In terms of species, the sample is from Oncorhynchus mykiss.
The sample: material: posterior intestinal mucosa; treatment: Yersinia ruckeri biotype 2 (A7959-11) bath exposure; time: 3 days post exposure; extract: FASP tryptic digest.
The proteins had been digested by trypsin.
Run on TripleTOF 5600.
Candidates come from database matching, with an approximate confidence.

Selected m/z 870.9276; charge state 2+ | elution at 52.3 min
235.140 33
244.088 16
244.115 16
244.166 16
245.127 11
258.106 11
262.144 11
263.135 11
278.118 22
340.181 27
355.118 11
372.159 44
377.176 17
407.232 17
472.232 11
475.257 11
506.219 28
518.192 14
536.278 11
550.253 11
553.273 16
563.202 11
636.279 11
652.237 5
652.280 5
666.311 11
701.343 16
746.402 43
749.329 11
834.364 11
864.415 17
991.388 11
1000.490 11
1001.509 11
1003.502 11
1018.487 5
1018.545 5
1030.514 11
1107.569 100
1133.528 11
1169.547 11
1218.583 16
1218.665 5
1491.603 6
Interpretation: VYNEQPTYPLEYPK (0.99)
PTMs: none
Explained intensity: 46%
Cleavages seen: 8 of 13
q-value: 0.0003
Protein: J domain-containing protein (LOC110489893, A0A8C7PWQ7)
Protein positions: 1706-1719
Organism: Oncorhynchus mykiss
Neutral mass: 1739.841 Da
Annotated peaks:
235.140 → a2
244.166 → y2
245.127 → b2-H2O
258.106 → int. EQ
263.135 → b2
377.176 → b3
407.232 → y3
506.219 → b4
536.278 → y4
701.343 → int. PTYPLE
746.402 → y6
1107.569 → y9
1218.583 → y10-NH3